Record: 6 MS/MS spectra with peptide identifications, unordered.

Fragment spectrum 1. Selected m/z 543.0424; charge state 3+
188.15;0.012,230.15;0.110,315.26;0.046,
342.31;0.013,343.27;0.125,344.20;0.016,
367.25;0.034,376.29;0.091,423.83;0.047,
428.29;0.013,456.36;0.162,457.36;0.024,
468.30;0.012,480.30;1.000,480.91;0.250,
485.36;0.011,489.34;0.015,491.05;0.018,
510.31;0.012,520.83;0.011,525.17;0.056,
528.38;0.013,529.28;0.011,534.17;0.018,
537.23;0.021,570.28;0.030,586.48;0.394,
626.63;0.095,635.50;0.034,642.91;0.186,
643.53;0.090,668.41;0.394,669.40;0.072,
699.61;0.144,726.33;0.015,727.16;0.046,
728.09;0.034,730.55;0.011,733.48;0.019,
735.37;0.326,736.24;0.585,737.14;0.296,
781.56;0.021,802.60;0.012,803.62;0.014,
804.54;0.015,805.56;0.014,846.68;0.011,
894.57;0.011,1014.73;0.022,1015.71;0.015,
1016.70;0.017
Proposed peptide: [+229.1629]-ILPDILK[+229.1629]K[+229.1629], 99%
Modified residues: a TMT 6/10/11-plex tag on the N-terminus, a TMT 6/10/11-plex tag on K7 and a TMT 6/10/11-plex tag on K8 | Elemental formula: C69[13C]12H142N13[15N]3O17 | Theoretical neutral mass: 1626.1052 Da | Precursor neutral mass: 1626.105 Da
What each peak is:
188.15;0.012 "?",230.15;0.110 "?",315.26;0.046 "a1",
342.31;0.013 "?",343.27;0.125 "b1",344.20;0.016 "?",
367.25;0.034 "y2(2+)",376.29;0.091 "y1",423.83;0.047 "y3(2+)",
428.29;0.013 "?",456.36;0.162 "b2",457.36;0.024 "b2+i",
468.30;0.012 "?",480.30;1.000 "y4(2+)",480.91;0.250 "?",
485.36;0.011 "?",489.34;0.015 "?",491.05;0.018 "?",
510.31;0.012 "?",520.83;0.011 "?",525.17;0.056 "?",
528.38;0.013 "?",529.28;0.011 "?",534.17;0.018 "?",
537.23;0.021 "parent-H2O(3+)",570.28;0.030 "?",586.48;0.394 "y6(2+)",
626.63;0.095 "b7(2+)",635.50;0.034 "?",642.91;0.186 "y7(2+)",
643.53;0.090 "?",668.41;0.394 "b4",669.40;0.072 "b4+i",
699.61;0.144 "?",726.33;0.015 "?",727.16;0.046 "?",
728.09;0.034 "?",730.55;0.011 "?",733.48;0.019 "?",
735.37;0.326 "?",736.24;0.585 "?",737.14;0.296 "?",
781.56;0.021 "b5",802.60;0.012 "?",803.62;0.014 "?",
804.54;0.015 "?",805.56;0.014 "?",846.68;0.011 "?",
894.57;0.011 "?",1014.73;0.022 "?",1015.71;0.015 "?",
1016.70;0.017 "?"

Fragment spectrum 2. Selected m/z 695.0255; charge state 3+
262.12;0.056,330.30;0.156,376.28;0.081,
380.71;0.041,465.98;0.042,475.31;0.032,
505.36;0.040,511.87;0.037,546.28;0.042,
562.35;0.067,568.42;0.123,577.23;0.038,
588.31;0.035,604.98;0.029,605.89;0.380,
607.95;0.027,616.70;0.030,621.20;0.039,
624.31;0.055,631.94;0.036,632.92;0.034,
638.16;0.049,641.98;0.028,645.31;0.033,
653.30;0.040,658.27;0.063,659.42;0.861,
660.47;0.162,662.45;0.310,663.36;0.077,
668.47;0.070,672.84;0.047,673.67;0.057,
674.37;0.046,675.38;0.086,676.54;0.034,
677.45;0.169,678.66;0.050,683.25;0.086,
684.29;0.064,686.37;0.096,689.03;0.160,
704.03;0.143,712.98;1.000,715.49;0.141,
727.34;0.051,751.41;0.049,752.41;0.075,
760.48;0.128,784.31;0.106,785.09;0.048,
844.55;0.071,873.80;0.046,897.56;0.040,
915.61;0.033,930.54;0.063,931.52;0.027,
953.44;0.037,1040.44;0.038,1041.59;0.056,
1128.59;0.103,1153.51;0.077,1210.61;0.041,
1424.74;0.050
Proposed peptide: [+229.1629]-GM[+15.9949]TSESDSIGLTPGEK[+229.1629], 99%
Modified residues: a TMT 6/10/11-plex tag on the N-terminus, oxidation on M2 and a TMT 6/10/11-plex tag on K16 | Elemental formula: C81[13C]8H149N19[15N]2O33S | Theoretical neutral mass: 2082.0556 Da | Precursor neutral mass: 2082.055 Da
What each peak is:
262.12;0.056 "?",330.30;0.156 "y4(2+)",376.28;0.081 "y1",
380.71;0.041 "y5(2+)",465.98;0.042 "y7(2+)",475.31;0.032 "?",
505.36;0.040 "y2",511.87;0.037 "b8-H2O(2+)",546.28;0.042 "?",
562.35;0.067 "y3",568.42;0.123 "b9-H2O(2+)",577.23;0.038 "b9(2+)",
588.31;0.035 "?",604.98;0.029 "?",605.89;0.380 "b10(2+)",
607.95;0.027 "?",616.70;0.030 "?",621.20;0.039 "?",
624.31;0.055 "?",631.94;0.036 "?",632.92;0.034 "?",
638.16;0.049 "?",641.98;0.028 "?",645.31;0.033 "?",
653.30;0.040 "b11-H2O(2+)",658.27;0.063 "?",659.42;0.861 "y4",
660.47;0.162 "y4+i",662.45;0.310 "b11(2+)",663.36;0.077 "?",
668.47;0.070 "?",672.84;0.047 "?",673.67;0.057 "?",
674.37;0.046 "?",675.38;0.086 "?",676.54;0.034 "?",
677.45;0.169 "?",678.66;0.050 "?",683.25;0.086 "?",
684.29;0.064 "?",686.37;0.096 "?",689.03;0.160 "parent-H2O(3+)",
704.03;0.143 "b12-H2O(2+)",712.98;1.000 "b12(2+)",715.49;0.141 "?",
727.34;0.051 "?",751.41;0.049 "b5",752.41;0.075 "b13-H2O(2+)",
760.48;0.128 "y5",784.31;0.106 "?",785.09;0.048 "?",
844.55;0.071 "?",873.80;0.046 "?",897.56;0.040 "?",
915.61;0.033 "?",930.54;0.063 "y7",931.52;0.027 "y7+i",
953.44;0.037 "b7",1040.44;0.038 "b8",1041.59;0.056 "?",
1128.59;0.103 "?",1153.51;0.077 "b9",1210.61;0.041 "b10",
1424.74;0.050 "b12"

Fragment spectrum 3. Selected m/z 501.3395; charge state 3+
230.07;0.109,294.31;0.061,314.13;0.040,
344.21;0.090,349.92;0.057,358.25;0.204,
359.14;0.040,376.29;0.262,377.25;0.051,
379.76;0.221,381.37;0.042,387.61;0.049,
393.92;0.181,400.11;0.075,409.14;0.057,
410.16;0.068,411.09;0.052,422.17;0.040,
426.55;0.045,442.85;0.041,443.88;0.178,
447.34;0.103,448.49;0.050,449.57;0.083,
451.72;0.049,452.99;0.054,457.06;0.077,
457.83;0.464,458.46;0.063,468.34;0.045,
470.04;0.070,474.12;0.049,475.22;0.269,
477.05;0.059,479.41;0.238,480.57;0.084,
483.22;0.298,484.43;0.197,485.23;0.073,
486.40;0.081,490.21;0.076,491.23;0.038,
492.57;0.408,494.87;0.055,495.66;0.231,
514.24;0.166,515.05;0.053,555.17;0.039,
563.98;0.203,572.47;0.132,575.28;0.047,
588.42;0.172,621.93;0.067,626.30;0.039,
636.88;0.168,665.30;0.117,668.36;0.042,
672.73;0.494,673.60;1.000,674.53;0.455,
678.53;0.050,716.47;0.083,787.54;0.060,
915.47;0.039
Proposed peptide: [+229.1629]-K[+229.1629]QAQIVK[+229.1629], 99%
Modified residues: a TMT 6/10/11-plex tag on the N-terminus, a TMT 6/10/11-plex tag on K1 and a TMT 6/10/11-plex tag on K7 | Elemental formula: C60[13C]12H127N14[15N]3O16 | Theoretical neutral mass: 1500.9960 Da | Precursor neutral mass: 1500.997 Da
What each peak is:
230.07;0.109 "?",294.31;0.061 "?",314.13;0.040 "?",
344.21;0.090 "?",349.92;0.057 "?",358.25;0.204 "b2(2+) or y1-H2O",
359.14;0.040 "?",376.29;0.262 "y1",377.25;0.051 "y1+i",
379.76;0.221 "?",381.37;0.042 "?",387.61;0.049 "?",
393.92;0.181 "b3(2+)",400.11;0.075 "?",409.14;0.057 "?",
410.16;0.068 "?",411.09;0.052 "?",422.17;0.040 "?",
426.55;0.045 "?",442.85;0.041 "?",443.88;0.178 "?",
447.34;0.103 "?",448.49;0.050 "?",449.57;0.083 "?",
451.72;0.049 "?",452.99;0.054 "?",457.06;0.077 "?",
457.83;0.464 "b4(2+)",458.46;0.063 "?",468.34;0.045 "?",
470.04;0.070 "?",474.12;0.049 "?",475.22;0.269 "y2",
477.05;0.059 "?",479.41;0.238 "?",480.57;0.084 "?",
483.22;0.298 "?",484.43;0.197 "?",485.23;0.073 "?",
486.40;0.081 "?",490.21;0.076 "?",491.23;0.038 "?",
492.57;0.408 "?",494.87;0.055 "?",495.66;0.231 "parent-H2O(3+)",
514.24;0.166 "b5(2+)",515.05;0.053 "?",555.17;0.039 "?",
563.98;0.203 "b6(2+)",572.47;0.132 "?",575.28;0.047 "?",
588.42;0.172 "y3",621.93;0.067 "?",626.30;0.039 "?",
636.88;0.168 "?",665.30;0.117 "?",668.36;0.042 "?",
672.73;0.494 "?",673.60;1.000 "?",674.53;0.455 "?",
678.53;0.050 "?",716.47;0.083 "y4",787.54;0.060 "y5",
915.47;0.039 "y6"

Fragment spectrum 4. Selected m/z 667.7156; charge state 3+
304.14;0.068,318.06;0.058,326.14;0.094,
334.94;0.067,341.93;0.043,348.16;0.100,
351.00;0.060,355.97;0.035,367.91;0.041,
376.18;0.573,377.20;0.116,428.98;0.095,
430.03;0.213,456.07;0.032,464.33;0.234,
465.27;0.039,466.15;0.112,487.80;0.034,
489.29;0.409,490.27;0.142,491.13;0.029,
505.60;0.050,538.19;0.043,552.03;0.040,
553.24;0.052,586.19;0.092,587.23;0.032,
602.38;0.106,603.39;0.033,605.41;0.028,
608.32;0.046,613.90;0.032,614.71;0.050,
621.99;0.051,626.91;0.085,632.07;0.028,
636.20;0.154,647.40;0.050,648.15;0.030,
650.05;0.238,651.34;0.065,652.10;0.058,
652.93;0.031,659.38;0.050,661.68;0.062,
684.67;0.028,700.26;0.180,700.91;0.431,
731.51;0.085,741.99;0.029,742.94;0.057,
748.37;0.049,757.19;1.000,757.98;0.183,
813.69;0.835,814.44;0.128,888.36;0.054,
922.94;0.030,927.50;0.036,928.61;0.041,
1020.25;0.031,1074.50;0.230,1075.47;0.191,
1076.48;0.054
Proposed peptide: [+229.1629]-SLDLDDWPVELIK[+229.1629], 99%
Modified residues: a TMT 6/10/11-plex tag on the N-terminus and a TMT 6/10/11-plex tag on K13 | Elemental formula: C87[13C]8H151N17[15N]2O27 | Theoretical neutral mass: 2000.1236 Da | Precursor neutral mass: 2000.125 Da
What each peak is:
304.14;0.068 "?",318.06;0.058 "?",326.14;0.094 "?",
334.94;0.067 "?",341.93;0.043 "?",348.16;0.100 "?",
351.00;0.060 "?",355.97;0.035 "?",367.91;0.041 "?",
376.18;0.573 "y1",377.20;0.116 "y1+i",428.98;0.095 "?",
430.03;0.213 "?",456.07;0.032 "?",464.33;0.234 "y6(2+)",
465.27;0.039 "?",466.15;0.112 "?",487.80;0.034 "?",
489.29;0.409 "y2",490.27;0.142 "y2+i",491.13;0.029 "?",
505.60;0.050 "?",538.19;0.043 "?",552.03;0.040 "?",
553.24;0.052 "?",586.19;0.092 "b8(2+)",587.23;0.032 "?",
602.38;0.106 "y3",603.39;0.033 "y3+i",605.41;0.028 "?",
608.32;0.046 "?",613.90;0.032 "?",614.71;0.050 "?",
621.99;0.051 "?",626.91;0.085 "b9-H2O(2+)",632.07;0.028 "?",
636.20;0.154 "b9(2+)",647.40;0.050 "?",648.15;0.030 "?",
650.05;0.238 "?",651.34;0.065 "?",652.10;0.058 "?",
652.93;0.031 "?",659.38;0.050 "?",661.68;0.062 "?",
684.67;0.028 "?",700.26;0.180 "b10(2+)",700.91;0.431 "?",
731.51;0.085 "y4",741.99;0.029 "?",742.94;0.057 "?",
748.37;0.049 "?",757.19;1.000 "b11(2+)",757.98;0.183 "?",
813.69;0.835 "b12(2+)",814.44;0.128 "?",888.36;0.054 "b6",
922.94;0.030 "?",927.50;0.036 "y6",928.61;0.041 "?",
1020.25;0.031 "?",1074.50;0.230 "b7",1075.47;0.191 "b7+i",
1076.48;0.054 "?"

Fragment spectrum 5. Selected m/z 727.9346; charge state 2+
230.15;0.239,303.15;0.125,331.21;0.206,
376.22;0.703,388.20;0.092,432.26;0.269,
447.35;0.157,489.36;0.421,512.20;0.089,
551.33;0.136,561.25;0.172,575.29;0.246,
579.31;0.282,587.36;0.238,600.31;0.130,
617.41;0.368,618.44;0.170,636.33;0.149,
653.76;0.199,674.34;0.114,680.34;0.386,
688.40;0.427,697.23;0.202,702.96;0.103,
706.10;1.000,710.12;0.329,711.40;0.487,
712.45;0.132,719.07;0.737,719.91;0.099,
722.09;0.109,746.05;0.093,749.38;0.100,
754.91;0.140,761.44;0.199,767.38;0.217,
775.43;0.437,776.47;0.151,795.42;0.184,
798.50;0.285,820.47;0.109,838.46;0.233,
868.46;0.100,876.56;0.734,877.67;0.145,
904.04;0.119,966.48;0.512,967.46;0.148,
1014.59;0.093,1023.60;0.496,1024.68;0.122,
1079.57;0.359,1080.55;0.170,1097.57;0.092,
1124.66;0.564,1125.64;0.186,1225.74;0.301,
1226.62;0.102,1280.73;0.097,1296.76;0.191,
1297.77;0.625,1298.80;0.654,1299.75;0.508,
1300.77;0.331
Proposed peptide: [+229.1629]-TTFTSAQLK[+229.1629], 99%
Modified residues: a TMT 6/10/11-plex tag on the N-terminus and a TMT 6/10/11-plex tag on K9 | Elemental formula: C60[13C]8H113N13[15N]2O19 | Theoretical neutral mass: 1453.8546 Da | Precursor neutral mass: 1453.855 Da
What each peak is:
230.15;0.239 "?",303.15;0.125 "a1",331.21;0.206 "b1",
376.22;0.703 "y1",388.20;0.092 "y5(2+)",432.26;0.269 "b2",
447.35;0.157 "?",489.36;0.421 "y2",512.20;0.089 "y7(2+)",
551.33;0.136 "a3",561.25;0.172 "b3-H2O",575.29;0.246 "?",
579.31;0.282 "b3",587.36;0.238 "?",600.31;0.130 "?",
617.41;0.368 "y3",618.44;0.170 "y3+i",636.33;0.149 "?",
653.76;0.199 "?",674.34;0.114 "?",680.34;0.386 "b4",
688.40;0.427 "y4",697.23;0.202 "?",702.96;0.103 "?",
706.10;1.000 "?",710.12;0.329 "?",711.40;0.487 "?",
712.45;0.132 "?",719.07;0.737 "parent-H2O(2+)",719.91;0.099 "?",
722.09;0.109 "?",746.05;0.093 "?",749.38;0.100 "b5-H2O",
754.91;0.140 "?",761.44;0.199 "?",767.38;0.217 "b5",
775.43;0.437 "y5",776.47;0.151 "y5+i",795.42;0.184 "?",
798.50;0.285 "?",820.47;0.109 "b6-H2O",838.46;0.233 "b6",
868.46;0.100 "?",876.56;0.734 "y6",877.67;0.145 "y6+i",
904.04;0.119 "?",966.48;0.512 "b7",967.46;0.148 "b7+i",
1014.59;0.093 "?",1023.60;0.496 "y7",1024.68;0.122 "y7+i",
1079.57;0.359 "b8",1080.55;0.170 "b8+i",1097.57;0.092 "?",
1124.66;0.564 "y8",1125.64;0.186 "y8+i",1225.74;0.301 "?",
1226.62;0.102 "?",1280.73;0.097 "?",1296.76;0.191 "?",
1297.77;0.625 "?",1298.80;0.654 "?",1299.75;0.508 "?",
1300.77;0.331 "?"

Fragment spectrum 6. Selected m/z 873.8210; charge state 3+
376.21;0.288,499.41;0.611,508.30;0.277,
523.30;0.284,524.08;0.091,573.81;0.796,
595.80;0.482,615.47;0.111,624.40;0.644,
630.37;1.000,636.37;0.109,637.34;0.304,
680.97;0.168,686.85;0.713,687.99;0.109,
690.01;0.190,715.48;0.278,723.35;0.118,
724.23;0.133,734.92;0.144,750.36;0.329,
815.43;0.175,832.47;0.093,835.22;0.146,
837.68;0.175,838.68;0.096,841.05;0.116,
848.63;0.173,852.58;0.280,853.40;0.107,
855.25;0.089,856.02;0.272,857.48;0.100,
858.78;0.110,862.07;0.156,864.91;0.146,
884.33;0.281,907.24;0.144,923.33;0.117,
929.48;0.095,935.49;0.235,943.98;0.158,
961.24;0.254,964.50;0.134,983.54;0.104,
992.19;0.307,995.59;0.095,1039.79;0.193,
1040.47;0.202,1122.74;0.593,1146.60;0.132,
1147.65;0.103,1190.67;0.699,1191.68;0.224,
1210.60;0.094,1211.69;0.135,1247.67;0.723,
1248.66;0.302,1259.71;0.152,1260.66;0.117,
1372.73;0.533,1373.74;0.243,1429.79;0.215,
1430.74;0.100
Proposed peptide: [+229.1629]-ATNEGLSLMLIGPEDVINFK[+229.1629], 99%
Modified residues: a TMT 6/10/11-plex tag on the N-terminus and a TMT 6/10/11-plex tag on K20 | Elemental formula: C112[13C]8H197N25[15N]2O35S | Theoretical neutral mass: 2618.4395 Da | Precursor neutral mass: 2618.441 Da
What each peak is:
376.21;0.288 "y1",499.41;0.611 "?",508.30;0.277 "?",
523.30;0.284 "y2",524.08;0.091 "?",573.81;0.796 "b9(2+)",
595.80;0.482 "y8(2+)",615.47;0.111 "?",624.40;0.644 "y9(2+)",
630.37;1.000 "b10(2+)",636.37;0.109 "?",637.34;0.304 "y3",
680.97;0.168 "y10(2+)",686.85;0.713 "b11(2+)",687.99;0.109 "?",
690.01;0.190 "?",715.48;0.278 "b12(2+)",723.35;0.118 "?",
724.23;0.133 "?",734.92;0.144 "?",750.36;0.329 "y4",
815.43;0.175 "b6",832.47;0.093 "y5-NH3",835.22;0.146 "?",
837.68;0.175 "?",838.68;0.096 "?",841.05;0.116 "?",
848.63;0.173 "?",852.58;0.280 "?",853.40;0.107 "?",
855.25;0.089 "?",856.02;0.272 "?",857.48;0.100 "?",
858.78;0.110 "?",862.07;0.156 "?",864.91;0.146 "?",
884.33;0.281 "b7-H2O",907.24;0.144 "?",923.33;0.117 "?",
929.48;0.095 "?",935.49;0.235 "b16(2+)",943.98;0.158 "?",
961.24;0.254 "?",964.50;0.134 "y6",983.54;0.104 "?",
992.19;0.307 "b17(2+)",995.59;0.095 "?",1039.79;0.193 "?",
1040.47;0.202 "?",1122.74;0.593 "b19(2+)",1146.60;0.132 "b9",
1147.65;0.103 "b9+i",1190.67;0.699 "y8",1191.68;0.224 "y8+i",
1210.60;0.094 "?",1211.69;0.135 "?",1247.67;0.723 "y9",
1248.66;0.302 "y9+i",1259.71;0.152 "b10",1260.66;0.117 "b10+i",
1372.73;0.533 "b11",1373.74;0.243 "b11+i",1429.79;0.215 "b12",
1430.74;0.100 "b12+i"

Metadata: The sample material stems from Homo sapiens. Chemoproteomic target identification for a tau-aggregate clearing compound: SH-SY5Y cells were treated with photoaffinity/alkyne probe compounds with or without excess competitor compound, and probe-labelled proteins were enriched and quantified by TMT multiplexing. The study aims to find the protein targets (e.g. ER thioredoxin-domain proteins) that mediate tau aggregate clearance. Sample details: strain: SH-SY5Y; material: cell lysate; extract: streptavidin enrichment of probe-labelled proteins. The digestion used trypsin. Mass spectrometer: Orbitrap Fusion Lumos. Fragmentation method: CID. The fragment scans are low resolution (about ±0.5 m/z).